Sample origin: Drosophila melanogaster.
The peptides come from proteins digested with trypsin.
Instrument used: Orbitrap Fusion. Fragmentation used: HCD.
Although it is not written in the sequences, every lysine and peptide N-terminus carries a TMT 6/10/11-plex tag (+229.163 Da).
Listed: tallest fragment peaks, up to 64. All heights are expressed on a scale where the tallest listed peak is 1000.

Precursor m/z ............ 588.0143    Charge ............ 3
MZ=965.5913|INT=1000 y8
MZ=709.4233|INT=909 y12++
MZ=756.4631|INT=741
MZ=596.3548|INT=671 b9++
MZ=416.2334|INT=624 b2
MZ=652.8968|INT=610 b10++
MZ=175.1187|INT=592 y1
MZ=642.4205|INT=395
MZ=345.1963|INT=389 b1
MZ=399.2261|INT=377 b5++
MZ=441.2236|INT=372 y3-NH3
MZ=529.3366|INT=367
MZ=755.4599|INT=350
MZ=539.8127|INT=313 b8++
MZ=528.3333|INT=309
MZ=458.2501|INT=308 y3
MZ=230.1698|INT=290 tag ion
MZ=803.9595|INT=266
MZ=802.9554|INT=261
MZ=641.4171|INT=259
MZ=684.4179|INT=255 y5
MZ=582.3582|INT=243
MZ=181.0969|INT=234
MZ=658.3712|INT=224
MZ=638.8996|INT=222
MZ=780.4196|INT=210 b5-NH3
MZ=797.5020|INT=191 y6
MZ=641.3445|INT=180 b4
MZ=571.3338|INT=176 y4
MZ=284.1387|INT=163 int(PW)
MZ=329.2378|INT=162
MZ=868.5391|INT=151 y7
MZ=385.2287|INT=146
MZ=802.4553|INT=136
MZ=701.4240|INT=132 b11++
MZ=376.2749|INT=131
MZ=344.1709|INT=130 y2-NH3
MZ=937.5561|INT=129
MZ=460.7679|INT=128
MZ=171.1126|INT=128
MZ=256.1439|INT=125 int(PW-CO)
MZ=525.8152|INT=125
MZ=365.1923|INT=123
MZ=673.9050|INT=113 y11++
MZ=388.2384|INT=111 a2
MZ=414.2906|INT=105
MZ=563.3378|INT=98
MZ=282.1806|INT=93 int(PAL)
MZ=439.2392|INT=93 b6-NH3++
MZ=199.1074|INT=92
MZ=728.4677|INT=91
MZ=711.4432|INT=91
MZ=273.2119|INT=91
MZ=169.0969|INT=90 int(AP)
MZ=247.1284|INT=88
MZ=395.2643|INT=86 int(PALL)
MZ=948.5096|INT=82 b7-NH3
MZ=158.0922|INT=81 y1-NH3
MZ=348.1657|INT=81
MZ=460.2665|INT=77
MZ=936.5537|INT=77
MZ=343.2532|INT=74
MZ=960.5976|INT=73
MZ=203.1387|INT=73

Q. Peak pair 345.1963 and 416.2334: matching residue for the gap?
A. The step is 71.0371; alanine (A) has residue mass 71.0371 and matches it.

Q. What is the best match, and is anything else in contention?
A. DAPQRPALLLPWR (0.99)

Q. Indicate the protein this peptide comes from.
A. LD38689p (TTLL12, Q7JVG6), residues 220 to 232.